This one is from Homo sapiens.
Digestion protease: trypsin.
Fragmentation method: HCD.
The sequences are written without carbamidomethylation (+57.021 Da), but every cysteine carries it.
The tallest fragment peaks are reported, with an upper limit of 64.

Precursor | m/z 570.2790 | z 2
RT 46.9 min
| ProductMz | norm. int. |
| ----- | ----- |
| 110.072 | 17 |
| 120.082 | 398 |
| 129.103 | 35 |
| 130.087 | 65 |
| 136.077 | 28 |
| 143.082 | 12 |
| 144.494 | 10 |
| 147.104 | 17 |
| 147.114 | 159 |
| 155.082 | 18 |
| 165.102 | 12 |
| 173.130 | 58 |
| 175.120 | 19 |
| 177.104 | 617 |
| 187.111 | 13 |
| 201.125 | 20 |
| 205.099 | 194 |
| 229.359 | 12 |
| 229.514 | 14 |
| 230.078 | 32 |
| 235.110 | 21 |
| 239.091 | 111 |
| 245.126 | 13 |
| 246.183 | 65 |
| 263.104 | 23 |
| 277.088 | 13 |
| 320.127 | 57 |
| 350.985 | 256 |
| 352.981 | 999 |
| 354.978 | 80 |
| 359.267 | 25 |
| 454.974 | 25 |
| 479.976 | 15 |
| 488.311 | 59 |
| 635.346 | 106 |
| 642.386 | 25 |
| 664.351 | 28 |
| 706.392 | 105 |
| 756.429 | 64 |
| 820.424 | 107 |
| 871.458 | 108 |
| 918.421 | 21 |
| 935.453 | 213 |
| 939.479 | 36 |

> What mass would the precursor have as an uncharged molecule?
Applying (m/z − 1.00728) × 2 yields 1138.543 Da.

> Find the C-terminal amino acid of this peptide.
Lysine, i.e. K.

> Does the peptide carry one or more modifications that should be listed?
Yes, report oxidation on M6.

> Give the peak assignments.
{"147.11": "y1 +K", "246.18": "y2 +V", "359.27": "y3 +L", "488.31": "y4 +E", "635.35": "y5 +M[Oxidation]", "706.39": "y6 +A", "820.42": "y7 +N", "935.45": "y8 +D", "205.10": "b2 +GF", "320.13": "b3 +D", "129.10": "y1-H2O", "130.09": "y1-NH3", "642.39": "y6-CH4SO", "756.43": "y7-CH4SO", "871.46": "y8-CH4SO", "918.42": "y8-NH3", "177.10": "a2", "230.08": "int. DN", "235.11": "int. FD-CO", "263.10": "int. FD", "277.09": "int. M[Oxidation]E", "120.08": "F immonium"}

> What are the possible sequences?
GFDNAM[Oxidation]ELVK
Estimated confidence: confident, 99%

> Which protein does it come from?
FYVE, RhoGEF and PH domain-containing protein 4 (FGD4, Q96M96), residues 305 to 314.

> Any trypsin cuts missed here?
Missed cleavages: none.